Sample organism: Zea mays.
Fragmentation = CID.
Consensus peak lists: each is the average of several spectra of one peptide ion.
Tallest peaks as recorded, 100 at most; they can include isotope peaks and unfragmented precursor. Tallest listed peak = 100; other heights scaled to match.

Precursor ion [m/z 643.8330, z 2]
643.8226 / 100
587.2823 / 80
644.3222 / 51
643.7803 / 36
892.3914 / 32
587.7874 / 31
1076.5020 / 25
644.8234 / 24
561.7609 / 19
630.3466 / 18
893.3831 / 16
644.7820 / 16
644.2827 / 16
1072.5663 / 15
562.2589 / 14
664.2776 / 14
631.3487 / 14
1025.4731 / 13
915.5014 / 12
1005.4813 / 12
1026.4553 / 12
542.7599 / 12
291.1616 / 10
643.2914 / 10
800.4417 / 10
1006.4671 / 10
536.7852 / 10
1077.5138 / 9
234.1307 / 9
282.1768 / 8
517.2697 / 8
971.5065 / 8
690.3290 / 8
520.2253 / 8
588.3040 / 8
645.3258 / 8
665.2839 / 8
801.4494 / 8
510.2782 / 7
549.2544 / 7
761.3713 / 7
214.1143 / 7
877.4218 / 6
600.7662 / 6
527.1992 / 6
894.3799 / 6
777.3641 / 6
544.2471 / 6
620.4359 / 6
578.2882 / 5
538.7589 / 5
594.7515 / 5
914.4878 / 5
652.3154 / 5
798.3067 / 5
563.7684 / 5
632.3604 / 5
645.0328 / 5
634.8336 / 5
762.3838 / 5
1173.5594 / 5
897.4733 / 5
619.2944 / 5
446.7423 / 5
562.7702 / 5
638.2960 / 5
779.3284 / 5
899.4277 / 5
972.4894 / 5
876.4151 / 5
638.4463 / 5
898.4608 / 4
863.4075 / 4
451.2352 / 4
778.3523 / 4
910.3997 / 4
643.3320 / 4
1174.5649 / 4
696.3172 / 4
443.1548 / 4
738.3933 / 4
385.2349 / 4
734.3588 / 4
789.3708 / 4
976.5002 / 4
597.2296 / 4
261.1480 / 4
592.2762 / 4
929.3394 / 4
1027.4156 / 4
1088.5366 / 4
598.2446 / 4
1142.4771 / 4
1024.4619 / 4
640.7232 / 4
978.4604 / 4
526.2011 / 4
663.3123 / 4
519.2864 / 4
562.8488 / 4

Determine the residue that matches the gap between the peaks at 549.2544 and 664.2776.
The gap equals 115.0232 and corresponds to aspartate (D), which has a residue mass of 115.0269.

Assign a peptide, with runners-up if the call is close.
LPALDIDNGSSGK (0.99)

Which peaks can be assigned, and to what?
291.16 is y3; 549.25 is y6; 664.28 is y7; 777.36 is y8; 892.39 is y9; 1005.48 is y10; 1076.50 is y11; 538.76 is y11^2; 1173.56 is y12; 587.28 is y12^2; 282.18 is b3; 510.28 is b5; 738.39 is b7; 978.46 is b10-H2O; 643.82 is precursor^2; 587.79 is y12^2 13C; 644.32 is precursor^2 13C; 644.82 is precursor^2 13C2; 645.33 is precursor^2 13C3; 665.28 is y7 13C; 893.38 is y9 13C; 894.38 is y9 13C2; 1077.51 is y11 13C; 1174.56 is y12 13C

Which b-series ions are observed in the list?
b3, b5 and b7.

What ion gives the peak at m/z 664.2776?
m/z 664.2776 corresponds to y7, i.e. the last 7 residues (DNGSSGK), charge 1+.